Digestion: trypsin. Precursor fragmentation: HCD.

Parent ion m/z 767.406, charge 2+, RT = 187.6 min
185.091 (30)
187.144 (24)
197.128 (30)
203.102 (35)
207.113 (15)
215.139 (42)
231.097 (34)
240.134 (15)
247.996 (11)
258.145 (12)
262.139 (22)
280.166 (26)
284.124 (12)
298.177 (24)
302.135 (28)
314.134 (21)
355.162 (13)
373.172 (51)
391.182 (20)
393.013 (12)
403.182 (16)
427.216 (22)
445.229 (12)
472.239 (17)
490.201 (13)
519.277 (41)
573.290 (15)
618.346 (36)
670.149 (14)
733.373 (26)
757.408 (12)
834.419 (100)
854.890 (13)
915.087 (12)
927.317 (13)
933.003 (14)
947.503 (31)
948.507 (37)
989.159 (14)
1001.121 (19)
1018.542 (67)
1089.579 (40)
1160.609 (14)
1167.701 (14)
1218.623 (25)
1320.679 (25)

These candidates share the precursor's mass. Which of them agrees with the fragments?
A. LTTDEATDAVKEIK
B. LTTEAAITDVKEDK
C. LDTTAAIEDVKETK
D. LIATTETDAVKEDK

Answer: B, LTTEAAITDVKEDK. The number of matched b and y ions is 3 for A, 12 for B, 1 for C and 4 for D.

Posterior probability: 99%
Peak labels:
185.09	TT-18 internal
187.14	a2
197.13	b2-18
203.10	TT internal
215.14	b2
231.10	TE internal
240.13	KE-18 internal
258.15	KE internal
262.14	y2
284.12	TEA-18 internal
298.18	b3-18
302.14	TEA internal
373.17	y3-18
391.18	y3
403.18	TTEA internal
427.22	b4-18
445.23	b4
472.24	DVKE internal
519.28	y4
618.35	y5
733.37	y6
834.42	y7
947.50	y8
948.51	y8 13C
1018.54	y9
1089.58	y10
1218.62	y11